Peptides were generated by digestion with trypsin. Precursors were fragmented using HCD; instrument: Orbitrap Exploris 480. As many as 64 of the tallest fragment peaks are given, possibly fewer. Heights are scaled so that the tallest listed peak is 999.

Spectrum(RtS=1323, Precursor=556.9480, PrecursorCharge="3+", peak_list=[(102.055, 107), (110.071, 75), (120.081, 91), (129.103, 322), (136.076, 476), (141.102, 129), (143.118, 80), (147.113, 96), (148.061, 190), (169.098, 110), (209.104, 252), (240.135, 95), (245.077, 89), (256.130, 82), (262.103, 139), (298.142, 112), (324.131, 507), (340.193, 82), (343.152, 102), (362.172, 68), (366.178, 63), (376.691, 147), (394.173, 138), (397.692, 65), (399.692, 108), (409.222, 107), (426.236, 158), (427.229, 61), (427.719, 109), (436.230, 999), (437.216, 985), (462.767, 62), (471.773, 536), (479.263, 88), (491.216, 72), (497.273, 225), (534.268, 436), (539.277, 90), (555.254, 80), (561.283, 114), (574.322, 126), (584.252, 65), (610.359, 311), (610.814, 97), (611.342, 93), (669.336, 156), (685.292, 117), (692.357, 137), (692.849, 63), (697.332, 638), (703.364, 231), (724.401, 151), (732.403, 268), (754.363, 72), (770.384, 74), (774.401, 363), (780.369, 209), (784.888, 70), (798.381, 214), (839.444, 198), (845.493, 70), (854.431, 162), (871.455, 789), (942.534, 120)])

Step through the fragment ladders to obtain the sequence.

From precursor m/z 556.9480 and charge 3+, the neutral mass comes to 1667.822 Da.

The y ions, taken from the C-terminus, build up from water plus a proton (19.018):
y1 148.061: +129.043 = E
y2 262.103: +114.042 = N
y? 574.322: +312.219 = a gap consistent with R + R
y? 703.364: +129.042 = E
y? 774.401: +71.037 = A
y? 871.455: +97.054 = P
From the final y ion to the full peptide (MH+): 797.37 = an unresolved gap

The b series is read from the N-terminus and starts from a proton (1.007):
b2 209.104: +208.097 = a mass that would fit A + H
b3 324.131: +115.027 = D
b4 437.216: +113.085 = L/I
b5 534.268: +97.052 = P
b6 697.332: +163.064 = Y
b7 798.381: +101.049 = T

Putting the steps together: <gap 208.097>DLPYTPAE<gap 312.219>NE. This is not a full sequence. L stands for leucine or isoleucine, which have the same mass.

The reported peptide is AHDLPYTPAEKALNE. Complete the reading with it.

AH accounts for the 208.097 gap (calc. 208.096).
KAL accounts for the 312.219 gap (calc. 312.216).
Its calculated mass is 1667.816 Da, and the precursor gives 1667.822.

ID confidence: high, 99%
Assignments: imm. E = 102.055 | imm. H = 110.071 | imm. Y = 136.076 | int. PA-CO = 141.102 | y1 = 148.061 | int. PA = 169.098 | b2 = 209.104 | y2-NH3 = 245.077 | y2 = 262.103 | int. PAE = 298.142 | b3 = 324.131 | int. PYT = 362.172 | int. HDL = 366.178 | b7 2+ = 399.692 | a4 = 409.222 | int. PAEK = 426.236 | y8-H2O 2+ = 427.229 | y8-NH3 2+ = 427.719 | y8 2+ = 436.230 | b4 = 437.216 | int. PAEKA = 497.273 | b5 = 534.268 | y5 = 574.322 | int. PAEKAL = 610.359 | a6 = 669.336 | b6 = 697.332 | y6 = 703.364 | a7 = 770.384 | y7 = 774.401 | b7-H2O = 780.369 | b7 = 798.381 | y8-NH3 = 854.431 | y8 = 871.455